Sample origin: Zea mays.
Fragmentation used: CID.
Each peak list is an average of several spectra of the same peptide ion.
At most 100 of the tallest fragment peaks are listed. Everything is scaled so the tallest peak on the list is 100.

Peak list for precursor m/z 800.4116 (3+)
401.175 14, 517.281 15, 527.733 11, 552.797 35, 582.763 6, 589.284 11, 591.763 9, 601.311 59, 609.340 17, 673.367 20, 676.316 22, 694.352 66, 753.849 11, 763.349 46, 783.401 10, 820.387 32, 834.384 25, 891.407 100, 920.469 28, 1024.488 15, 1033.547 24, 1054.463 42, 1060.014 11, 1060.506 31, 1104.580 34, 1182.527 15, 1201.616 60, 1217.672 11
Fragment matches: y9 891.407 | y7 763.349 | y10 1054.463 | b11 2+ 552.797 | b11 1104.580 | b9 920.469 | y8 834.384 | b10 1033.547 | y6 676.316 | b13 2+ 673.367 | b12 2+ 609.340 | y11 1182.527 | b10 2+ 517.281 | y10 2+ 527.733 | b12 1217.672 | y5 589.284 | b15 2+ 783.401 | y11 2+ 591.763 | y11-H2O 2+ 582.763
Call: AGEIIHEAVIALQYGASSEDVAR [90%]
Molecular formula: C104H167N29O36
Monoisotopic mass: 2398.2129 Da
Intensity explained: 62%
Backbone bonds with an ion: 10 of 22
Residues the ladder does not order: A1-V9, E19-R23